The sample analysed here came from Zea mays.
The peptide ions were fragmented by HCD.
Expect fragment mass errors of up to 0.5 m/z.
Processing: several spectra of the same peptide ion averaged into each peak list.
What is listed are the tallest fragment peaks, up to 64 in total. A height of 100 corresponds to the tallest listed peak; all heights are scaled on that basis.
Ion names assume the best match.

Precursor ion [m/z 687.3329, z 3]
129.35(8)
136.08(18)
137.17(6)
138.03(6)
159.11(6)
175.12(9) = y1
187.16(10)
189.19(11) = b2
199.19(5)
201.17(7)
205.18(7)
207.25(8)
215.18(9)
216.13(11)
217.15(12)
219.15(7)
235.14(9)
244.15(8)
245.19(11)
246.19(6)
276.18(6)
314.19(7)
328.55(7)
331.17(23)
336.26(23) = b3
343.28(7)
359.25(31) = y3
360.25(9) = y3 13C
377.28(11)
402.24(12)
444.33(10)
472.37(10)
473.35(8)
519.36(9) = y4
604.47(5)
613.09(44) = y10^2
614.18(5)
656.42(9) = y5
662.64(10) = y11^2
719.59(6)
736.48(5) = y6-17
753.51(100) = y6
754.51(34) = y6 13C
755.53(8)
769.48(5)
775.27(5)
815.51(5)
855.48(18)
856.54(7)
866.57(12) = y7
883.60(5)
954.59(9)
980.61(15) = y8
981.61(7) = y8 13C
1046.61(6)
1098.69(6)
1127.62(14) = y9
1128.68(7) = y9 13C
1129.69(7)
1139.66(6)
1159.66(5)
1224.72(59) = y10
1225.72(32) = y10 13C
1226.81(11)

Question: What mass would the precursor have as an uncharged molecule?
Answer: The neutral mass is 2058.977 Da, from (m/z − 1.00728) × 3.

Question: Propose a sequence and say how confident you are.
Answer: MGFASQDVPFNIPHC[+57.0215]IAR
How sure: almost certain, 99%

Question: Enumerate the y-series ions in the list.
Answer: y1, y3, y4, y5, y6, y7, y8, y9, y10 and y11.

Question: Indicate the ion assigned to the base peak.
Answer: Ion: y6. m/z: 753.51. Corresponds to the last 6 residues (PHCIAR), charge 1+.

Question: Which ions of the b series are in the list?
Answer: b2 and b3.